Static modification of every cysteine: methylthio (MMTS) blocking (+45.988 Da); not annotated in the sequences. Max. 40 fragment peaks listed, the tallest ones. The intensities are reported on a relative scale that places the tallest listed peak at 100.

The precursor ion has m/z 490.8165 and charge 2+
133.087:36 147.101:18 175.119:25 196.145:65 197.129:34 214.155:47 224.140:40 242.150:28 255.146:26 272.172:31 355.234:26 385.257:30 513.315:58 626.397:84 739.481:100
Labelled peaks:
y1 +R	175.119
y2 +P	272.172
y3 +L	385.257
y4 +Q	513.315
y5 +L	626.397
y6 +L	739.481
b2 +QL	242.150
b3 +L	355.234
y2-NH3	255.146
b2-H2O	224.140
a2	214.155
Leading candidate: QLLLQLPR (0.99)
Modified residues: none | Share of listed intensity explained: 76% | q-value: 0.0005 | From protein: Protein espinas (lim-9, A0A0K3AQM0) | Location: 369-376 | Organism: Caenorhabditis elegans | Neutral mass: 979.618 Da

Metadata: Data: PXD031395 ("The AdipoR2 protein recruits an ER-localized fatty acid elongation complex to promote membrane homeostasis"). Organisms in this study: Caenorhabditis elegans and Homo sapiens. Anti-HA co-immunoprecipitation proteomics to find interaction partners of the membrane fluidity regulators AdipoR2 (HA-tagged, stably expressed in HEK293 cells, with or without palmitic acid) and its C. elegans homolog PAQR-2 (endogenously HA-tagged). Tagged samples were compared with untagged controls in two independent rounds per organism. Peptides were generated by digestion with trypsin. Fragmentation | HCD.